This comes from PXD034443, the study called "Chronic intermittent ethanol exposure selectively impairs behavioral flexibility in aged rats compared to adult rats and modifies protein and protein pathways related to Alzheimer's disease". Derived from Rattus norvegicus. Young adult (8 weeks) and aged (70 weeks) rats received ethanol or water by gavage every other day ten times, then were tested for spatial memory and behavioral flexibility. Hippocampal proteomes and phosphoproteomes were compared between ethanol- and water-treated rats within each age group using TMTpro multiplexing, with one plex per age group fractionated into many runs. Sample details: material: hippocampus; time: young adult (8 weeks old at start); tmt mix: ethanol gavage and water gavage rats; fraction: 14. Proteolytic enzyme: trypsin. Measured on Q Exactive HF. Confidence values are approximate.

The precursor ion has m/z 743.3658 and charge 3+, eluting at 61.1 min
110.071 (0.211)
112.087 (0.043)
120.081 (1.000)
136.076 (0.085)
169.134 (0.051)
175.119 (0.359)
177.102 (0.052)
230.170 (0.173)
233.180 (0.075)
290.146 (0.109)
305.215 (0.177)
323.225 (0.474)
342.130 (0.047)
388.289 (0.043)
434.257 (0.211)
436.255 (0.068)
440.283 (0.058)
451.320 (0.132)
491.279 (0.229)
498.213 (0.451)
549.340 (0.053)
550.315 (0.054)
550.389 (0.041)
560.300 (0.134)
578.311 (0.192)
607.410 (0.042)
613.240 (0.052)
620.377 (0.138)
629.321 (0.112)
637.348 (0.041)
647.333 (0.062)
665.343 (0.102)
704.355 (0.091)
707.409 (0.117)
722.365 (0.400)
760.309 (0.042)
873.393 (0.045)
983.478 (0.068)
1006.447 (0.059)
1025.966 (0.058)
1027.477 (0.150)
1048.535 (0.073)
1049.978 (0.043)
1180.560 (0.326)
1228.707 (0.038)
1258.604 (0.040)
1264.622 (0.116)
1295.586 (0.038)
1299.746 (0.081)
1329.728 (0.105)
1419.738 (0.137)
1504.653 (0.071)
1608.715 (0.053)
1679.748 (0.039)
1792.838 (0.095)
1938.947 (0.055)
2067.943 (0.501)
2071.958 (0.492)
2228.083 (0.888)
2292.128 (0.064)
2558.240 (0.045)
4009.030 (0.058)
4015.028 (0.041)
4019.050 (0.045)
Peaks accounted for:
immonium R-NH3: 112.087
immonium F: 120.081
y1: 175.119
y2: 290.146
tag ion: 305.215
int(PED): 342.130
b1: 436.255
b2: 549.340
b3: 620.377
b4: 707.409
b7: 1048.535
y9: 1180.560
y10: 1295.586
y12-NH3: 1504.653
y13: 1608.715
y14: 1679.748
y15: 1792.838
b14: 1938.947
precursor: 2228.083
Hits:
1. (+304.21)-MLASPEDFETVREEDR - 0.99
Modifications: a TMTpro tag on the N-terminus; Precursor mass error: +0.2 ppm; Bond coverage: 8 of 15; Neutral mass: 2227.076 Da